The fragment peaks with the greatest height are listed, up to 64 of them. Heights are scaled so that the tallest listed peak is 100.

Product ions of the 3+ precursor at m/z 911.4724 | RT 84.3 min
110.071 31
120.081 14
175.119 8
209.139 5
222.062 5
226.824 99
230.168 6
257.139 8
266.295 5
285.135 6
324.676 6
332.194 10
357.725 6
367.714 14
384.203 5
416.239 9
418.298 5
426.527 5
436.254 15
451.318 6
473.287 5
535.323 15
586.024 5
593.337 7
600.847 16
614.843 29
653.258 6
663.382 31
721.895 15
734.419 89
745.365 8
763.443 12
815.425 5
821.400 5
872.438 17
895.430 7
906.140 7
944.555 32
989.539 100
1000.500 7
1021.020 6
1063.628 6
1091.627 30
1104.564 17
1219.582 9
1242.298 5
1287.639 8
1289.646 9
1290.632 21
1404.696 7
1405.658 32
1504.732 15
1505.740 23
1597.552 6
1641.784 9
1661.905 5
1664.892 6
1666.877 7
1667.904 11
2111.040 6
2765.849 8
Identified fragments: 175.119 -> y_1 +R, 593.337 -> y_5, 763.443 -> y_7 +AV, 989.539 -> y_9 +PE, 1104.564 -> y_10 +D, 1219.582 -> y_11 +D, 1290.632 -> y_12 +A, 1405.658 -> y_13 +N(deam), 1504.732 -> y_14 +V, 1641.784 -> y_15 +H, 821.400 -> y_15^2, 436.254 -> b_1 +(tmtpro)-M, 535.323 -> b_2 +V, 663.382 -> b_3 +Q, 734.419 -> b_4 +A, 944.555 -> b_6 +PI, 1091.627 -> b_7 +F, 614.843 -> b_8^2 +H, 721.895 -> b_10^2 +VN(deam), 872.438 -> b_13^2 +ADD, 1063.628 -> a_7, 257.139 -> internal-FH-CO, 285.135 -> internal-FH, 384.203 -> internal-FHV, 110.071 -> Imm-H, 120.081 -> Imm-F, 1505.740 -> y_14 M+1
Ranking:
- (tmtpro)-MVQAPIFHVN(deam)ADDPEAVAFVTR (confidence 99%)
Chemical formula: C117[13C]7H191N29[15N]2O36S | Theoretical neutral mass: 2731.3964 Da | Error: -0.4 ppm | Backbone bonds with an ion: 15 of 21 | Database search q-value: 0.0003

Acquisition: The digest was prepared with trypsin. Instrument: Orbitrap Fusion Lumos.